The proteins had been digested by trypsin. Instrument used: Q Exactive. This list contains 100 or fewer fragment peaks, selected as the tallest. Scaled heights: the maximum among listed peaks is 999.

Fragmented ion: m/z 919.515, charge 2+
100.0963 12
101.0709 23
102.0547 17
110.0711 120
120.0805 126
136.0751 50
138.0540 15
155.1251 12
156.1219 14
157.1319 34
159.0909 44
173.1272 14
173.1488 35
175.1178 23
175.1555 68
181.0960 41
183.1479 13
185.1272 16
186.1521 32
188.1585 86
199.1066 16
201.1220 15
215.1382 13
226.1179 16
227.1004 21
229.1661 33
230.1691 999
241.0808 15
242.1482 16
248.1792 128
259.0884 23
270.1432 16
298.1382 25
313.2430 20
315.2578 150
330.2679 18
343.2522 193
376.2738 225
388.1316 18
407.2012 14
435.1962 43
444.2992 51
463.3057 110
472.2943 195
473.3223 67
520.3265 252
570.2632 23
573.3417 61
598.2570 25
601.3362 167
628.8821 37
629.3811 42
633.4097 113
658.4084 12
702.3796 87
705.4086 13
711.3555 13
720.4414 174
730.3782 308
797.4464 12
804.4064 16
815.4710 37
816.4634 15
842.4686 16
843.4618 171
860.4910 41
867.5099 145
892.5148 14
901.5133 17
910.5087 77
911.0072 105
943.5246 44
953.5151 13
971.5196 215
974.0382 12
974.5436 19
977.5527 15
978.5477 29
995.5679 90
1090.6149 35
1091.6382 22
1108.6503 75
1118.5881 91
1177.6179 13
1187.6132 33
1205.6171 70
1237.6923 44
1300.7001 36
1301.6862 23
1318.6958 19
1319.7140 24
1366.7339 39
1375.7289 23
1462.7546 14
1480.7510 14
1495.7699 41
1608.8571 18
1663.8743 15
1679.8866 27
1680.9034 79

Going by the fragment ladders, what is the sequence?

The precursor is at m/z 919.515, its charge is 2+, and its neutral mass is 1837.015 Da.

y series, read from the C-terminus, starting from water plus a proton (19.018):
y1 376.2738: +357.2560 = K(+229.16)
y2 463.3057: +87.0319 = S
y3 520.3265: +57.0208 = G
y4 633.4097: +113.0832 = L/I
y5 720.4414: +87.0317 = S
y6 867.5099: +147.0685 = F
y7 995.5679: +128.0580 = Q
y8 1108.6503: +113.0824 = L/I
y9 1237.6923: +129.0420 = E
y10 1366.7339: +129.0416 = E
y11 1495.7699: +129.0360 = E
Step from the last y ion to MH+: 342.25 = L/I with the terminal +229.16

Reading from the N-terminal end, the b series starts at a proton (1.007):
b1 343.2522: +342.2449 = L/I with the terminal +229.16
b2 472.2943: +129.0421 = E
b3 601.3362: +129.0419 = E
b4 730.3782: +129.0420 = E
b5 843.4618: +113.0836 = L/I
b6 971.5196: +128.0578 = Q
b7 1118.5881: +147.0685 = F
b8 1205.6171: +87.0290 = S
b9 1318.6958: +113.0787 = L/I
b10 1375.7289: +57.0331 = G
b11 1462.7546: +87.0257 = S
MH+ minus water minus the last b ion: 357.26 = K(+229.16)

The peptide in the match is [+229.1629]-LEEELQFSLGSK[+229.1629], at 1837.024 Da by calculation. The steps do not tell L from I, so the letters chosen there are not shown by the ladders.

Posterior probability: 99%
Assigned peaks:
101.0709  imm Q
102.0547  imm E
120.0805  imm F
173.1272  internal SL-CO
201.1220  internal SL
230.1691  tag ion
242.1482  internal LQ
315.2578  a1
343.2522  b1
376.2738  y1
388.1316  internal EEE
444.2992  a2
463.3057  y2
472.2943  b2
520.3265  y3
573.3417  a3
601.3362  b3
633.4097  y4
702.3796  a4
720.4414  y5
730.3782  b4
815.4710  a5
843.4618  b5
867.5099  y6
910.5087  precursor-H2O++
911.0072  precursor-NH3++
943.5246  a6
953.5151  b6-H2O
971.5196  b6
977.5527  y7-H2O
978.5477  y7-NH3
995.5679  y7
1108.6503  y8
1118.5881  b7
1177.6179  a8
1187.6132  b8-H2O
1205.6171  b8
1237.6923  y9
1300.7001  b9-H2O
1301.6862  b9-NH3
1318.6958  b9
1366.7339  y10
1375.7289  b10
1462.7546  b11
1495.7699  y11